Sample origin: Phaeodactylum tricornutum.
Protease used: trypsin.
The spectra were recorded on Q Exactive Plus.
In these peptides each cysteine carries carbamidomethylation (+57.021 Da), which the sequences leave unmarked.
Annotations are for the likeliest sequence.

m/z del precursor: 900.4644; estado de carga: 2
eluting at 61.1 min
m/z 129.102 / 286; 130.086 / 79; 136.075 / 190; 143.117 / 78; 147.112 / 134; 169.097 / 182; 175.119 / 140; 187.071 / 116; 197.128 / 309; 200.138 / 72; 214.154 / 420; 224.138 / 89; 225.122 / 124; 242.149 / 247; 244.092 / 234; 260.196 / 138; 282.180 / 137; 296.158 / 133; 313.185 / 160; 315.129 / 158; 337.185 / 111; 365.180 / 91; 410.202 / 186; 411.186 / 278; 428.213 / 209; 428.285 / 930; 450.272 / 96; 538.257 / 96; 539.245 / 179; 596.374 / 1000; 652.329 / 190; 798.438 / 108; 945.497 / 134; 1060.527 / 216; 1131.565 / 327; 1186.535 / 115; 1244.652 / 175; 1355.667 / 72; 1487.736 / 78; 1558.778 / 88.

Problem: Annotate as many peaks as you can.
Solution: y(1) 147.112 | y(2) 260.196 | y(4) 428.285 | y(6) 596.374 | y(8) 798.438 | y(9) 945.497 | y(10) 1060.527 | y(11) 1131.565 | y(12) 1244.652 | y(14) 1487.736 | y(15) 1558.778 | b(2) 242.149 | b(3) 313.185 | b(4) 428.213 | y(1)-H2O 129.102 | y(1)-NH3 130.086 | y(13)-NH3 1355.667 | b(2)-H2O 224.138 | b(2)-NH3 225.122 | b(3)-NH3 296.158 | b(4)-H2O 410.202 | b(4)-NH3 411.186 | b(5)-H2O 538.257 | b(5)-NH3 539.245 | b(6)-NH3 652.329 | b(11)-H2O 1186.535 | a(2) 214.154 | internal PA 169.097 | internal AD 187.071 | internal DQ 244.092 | internal PAL 282.180 | internal ADQ 315.129 | internal PAPA 337.185 | internal PAPAL 450.272

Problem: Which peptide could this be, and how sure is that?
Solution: QLADQLADFSDPAPALK (prob. 99%)